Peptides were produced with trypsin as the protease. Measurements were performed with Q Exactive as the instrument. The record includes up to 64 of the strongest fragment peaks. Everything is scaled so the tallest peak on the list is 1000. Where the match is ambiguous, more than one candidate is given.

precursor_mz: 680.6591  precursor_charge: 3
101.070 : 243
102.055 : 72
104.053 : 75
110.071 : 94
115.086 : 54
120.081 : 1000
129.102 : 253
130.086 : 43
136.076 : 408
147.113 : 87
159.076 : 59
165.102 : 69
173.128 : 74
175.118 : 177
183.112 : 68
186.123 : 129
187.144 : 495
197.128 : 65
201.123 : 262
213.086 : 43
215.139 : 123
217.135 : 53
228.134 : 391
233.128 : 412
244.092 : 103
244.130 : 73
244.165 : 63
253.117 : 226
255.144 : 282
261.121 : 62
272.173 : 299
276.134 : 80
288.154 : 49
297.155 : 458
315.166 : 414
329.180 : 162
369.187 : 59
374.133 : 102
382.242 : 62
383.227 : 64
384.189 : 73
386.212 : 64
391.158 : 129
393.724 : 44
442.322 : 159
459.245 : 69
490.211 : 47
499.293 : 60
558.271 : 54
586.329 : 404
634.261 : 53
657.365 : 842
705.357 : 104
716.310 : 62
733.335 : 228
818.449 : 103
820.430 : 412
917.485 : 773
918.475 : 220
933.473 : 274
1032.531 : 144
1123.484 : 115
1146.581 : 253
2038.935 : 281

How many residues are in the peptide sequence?
Length: 17 residues.

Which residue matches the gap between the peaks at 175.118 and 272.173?
The two peaks differ by 97.055; this matches proline (P), residue mass 97.053.

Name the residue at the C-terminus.
Arginine, written R.

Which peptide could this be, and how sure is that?
#1 KDMQMVFQDPYASLNPR (99%)

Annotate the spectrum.
mz,ion
101.07,imm Q
104.05,imm M
120.08,imm F
136.08,imm Y
159.08,int(AS)
173.13,int(SL-28)
175.12,y1
183.11,int(SL-18)
201.12,int(SL)
213.09,int(DP)
228.13,int(LN)
233.13,int(PY-28)
244.09,int(QD)
244.13,b2
255.14,y2-17
261.12,int(PY)
272.17,y2
276.13,int(FQ)
297.16,int(SLN-18)
315.17,int(SLN)
369.19,y3-17
386.21,y3
391.16,int(FQD)
459.25,y8^2+
490.21,int(MQMV)
499.29,y4
586.33,y5
634.26,b5
657.37,y6
716.31,b6-17
733.34,b6
820.43,y7
917.49,y8
1032.53,y9
1123.48,b9
Likely interfering peptide: TINVDLAQSFPR, 2+, precursor 680.86. Ions: b2 215.14, b3 329.18, y7 818.45, y8 933.47, y10 1146.58